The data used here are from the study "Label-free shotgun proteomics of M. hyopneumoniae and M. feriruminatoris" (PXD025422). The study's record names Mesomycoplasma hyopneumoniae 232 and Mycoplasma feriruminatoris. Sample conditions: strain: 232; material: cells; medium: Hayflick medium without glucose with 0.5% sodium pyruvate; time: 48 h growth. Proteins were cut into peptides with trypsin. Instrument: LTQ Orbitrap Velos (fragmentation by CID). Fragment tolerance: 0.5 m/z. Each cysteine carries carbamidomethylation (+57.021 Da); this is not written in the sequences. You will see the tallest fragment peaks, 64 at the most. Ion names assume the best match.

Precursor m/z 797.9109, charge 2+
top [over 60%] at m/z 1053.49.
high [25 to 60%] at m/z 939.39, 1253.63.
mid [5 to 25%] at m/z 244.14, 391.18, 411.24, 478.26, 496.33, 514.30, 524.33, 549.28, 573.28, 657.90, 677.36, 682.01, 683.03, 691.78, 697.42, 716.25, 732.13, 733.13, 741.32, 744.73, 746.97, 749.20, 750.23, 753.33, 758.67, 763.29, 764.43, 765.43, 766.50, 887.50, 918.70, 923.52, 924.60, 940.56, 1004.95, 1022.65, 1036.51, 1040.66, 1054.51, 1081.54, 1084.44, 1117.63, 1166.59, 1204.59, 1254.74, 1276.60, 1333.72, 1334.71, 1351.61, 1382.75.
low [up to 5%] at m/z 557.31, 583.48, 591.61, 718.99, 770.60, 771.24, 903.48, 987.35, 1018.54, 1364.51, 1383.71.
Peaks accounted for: 244.14 = y2+, 391.18 = y3+, 411.24 = b4-H2O+, 478.26 = y4+, 514.30 = a5+, 524.33 = b5-H2O+, 549.28 = y5+, 677.36 = y6+, 691.78 = y12++, 741.32 = y13++, 939.39 = y8+, 940.56 = y8+ isotope, 1018.54 = a9+, 1036.51 = y9-NH3+, 1053.49 = y9+, 1054.51 = y9+ isotope, 1117.63 = b10+, 1166.59 = y10+, 1204.59 = b11+, 1253.63 = y11+, 1254.74 = y11+ isotope, 1333.72 = b12-H2O+, 1351.61 = b12+, 1382.75 = y12+, 1383.71 = y12+ isotope
Possible identities:
1. IVESINFDQASFPK: 99%
Modified residues: none
Calculated mass: 1593.8039 Da
Bond coverage: 11 of 13
Protein: Cell division protein (ftsZ, Q600P8)
Taxon: Mesomycoplasma hyopneumoniae
Precursor neutral mass: 1593.807 Da